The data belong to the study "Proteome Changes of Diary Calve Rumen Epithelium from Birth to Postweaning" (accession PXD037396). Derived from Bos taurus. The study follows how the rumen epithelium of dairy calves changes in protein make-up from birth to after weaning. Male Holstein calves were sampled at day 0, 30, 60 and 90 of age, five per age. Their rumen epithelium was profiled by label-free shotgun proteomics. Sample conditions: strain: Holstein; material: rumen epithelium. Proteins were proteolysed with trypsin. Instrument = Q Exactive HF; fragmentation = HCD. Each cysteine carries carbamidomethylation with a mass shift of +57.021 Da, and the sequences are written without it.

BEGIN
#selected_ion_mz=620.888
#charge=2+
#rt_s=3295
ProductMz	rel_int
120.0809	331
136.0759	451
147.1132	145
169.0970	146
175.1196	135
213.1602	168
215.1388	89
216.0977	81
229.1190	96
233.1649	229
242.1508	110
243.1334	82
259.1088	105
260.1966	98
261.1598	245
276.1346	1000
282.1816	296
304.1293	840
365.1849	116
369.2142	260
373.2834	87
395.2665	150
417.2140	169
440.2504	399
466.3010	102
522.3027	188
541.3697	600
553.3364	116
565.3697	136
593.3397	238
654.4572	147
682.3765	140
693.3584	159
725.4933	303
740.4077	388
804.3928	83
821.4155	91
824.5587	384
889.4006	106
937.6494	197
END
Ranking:
* [+26.0157]-NYLVALPALLK	probable
Modified residues: an acetaldehyde adduct on the N-terminus | Calculated monoisotopic mass: 1239.7591 Da | Intensity explained: 56% | Organism: Bos taurus | Observed mass: 1239.761 Da | Order not shown by the fragments: N1-Y2, P7-A8
Labelled peaks: 136.0759 Imm-Y; 147.1132 y1; 169.0970 int(PA); 213.1602 int(LV); 260.1966 y2; 276.1346 a2; 282.1816 int(ALP); 304.1293 b2; 373.2834 y3; 395.2665 int(LPAL); 417.2140 b3; 541.3697 y5; 654.4572 y6; 725.4933 y7; 824.5587 y8; 937.6494 y9